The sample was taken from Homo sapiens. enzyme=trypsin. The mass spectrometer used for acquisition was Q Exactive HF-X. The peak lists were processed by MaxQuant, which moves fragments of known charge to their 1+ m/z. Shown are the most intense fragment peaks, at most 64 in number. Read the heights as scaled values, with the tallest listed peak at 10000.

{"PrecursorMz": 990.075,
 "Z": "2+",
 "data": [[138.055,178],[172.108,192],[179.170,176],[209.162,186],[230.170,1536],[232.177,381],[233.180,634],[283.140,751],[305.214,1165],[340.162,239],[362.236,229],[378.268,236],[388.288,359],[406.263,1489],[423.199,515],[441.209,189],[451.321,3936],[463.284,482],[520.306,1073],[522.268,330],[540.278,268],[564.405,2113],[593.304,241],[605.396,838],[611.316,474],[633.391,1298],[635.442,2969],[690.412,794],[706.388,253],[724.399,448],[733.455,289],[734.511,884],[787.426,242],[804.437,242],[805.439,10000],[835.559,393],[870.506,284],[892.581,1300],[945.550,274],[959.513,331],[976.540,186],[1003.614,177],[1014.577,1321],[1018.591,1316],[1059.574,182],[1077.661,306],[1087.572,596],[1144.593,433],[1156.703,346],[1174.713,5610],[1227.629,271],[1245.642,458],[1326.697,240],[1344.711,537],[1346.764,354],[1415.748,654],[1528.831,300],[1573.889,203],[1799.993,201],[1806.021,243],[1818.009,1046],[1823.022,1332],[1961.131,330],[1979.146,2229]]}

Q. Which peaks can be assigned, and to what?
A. y1 +K[+304.2071] at 451.321; y2 +L at 564.405; y3 +A at 635.442; y4 +V at 734.511; y5 +T at 835.559; y6 +G at 892.581; y8 +GQ at 1077.661; y9 +P at 1174.713; y11 +GD at 1346.764; y14 +GGL at 1573.889; b1 +[+304.2071]-T at 406.263; b2 +G at 463.284; b3 +G at 520.306; b4 +L at 633.391; b5 +G at 690.412; b6 +D at 805.439; b8 +PG at 959.513; b9 +Q at 1087.572; b10 +G at 1144.593; b11 +T at 1245.642; b12 +V at 1344.711; b13 +A at 1415.748; b14 +L at 1528.831; y7-NH3 at 1003.614; y9-H2O at 1156.703; b6-H2O at 787.426; b11-H2O at 1227.629; b12-H2O at 1326.697; a1 at 378.268; a4 at 605.396; a9 at 1059.574; p at 1979.146; int PGQ at 283.140; int PGQG at 340.162; int PGQGT at 441.209; int PGQGTV at 540.278; cleaved tag at 305.214

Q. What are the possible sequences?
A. [+304.2071]-TGGLGDPGQGTVALK[+304.2071] [confident, 99%]

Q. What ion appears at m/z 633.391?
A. The peak at m/z 633.391 comes from b4, that is, the first 4 residues (TGGL), charge 1+.

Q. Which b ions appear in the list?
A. b1, b2, b3, b4, b5, b6, b8, b9, b10, b11, b12, b13 and b14.

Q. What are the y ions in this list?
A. y1, y2, y3, y4, y5, y6, y8, y9, y11 and y14.

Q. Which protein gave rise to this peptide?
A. Unconventional myosin-XVIIIb (MYO18B, Q8IUG5), residues 218 to 232.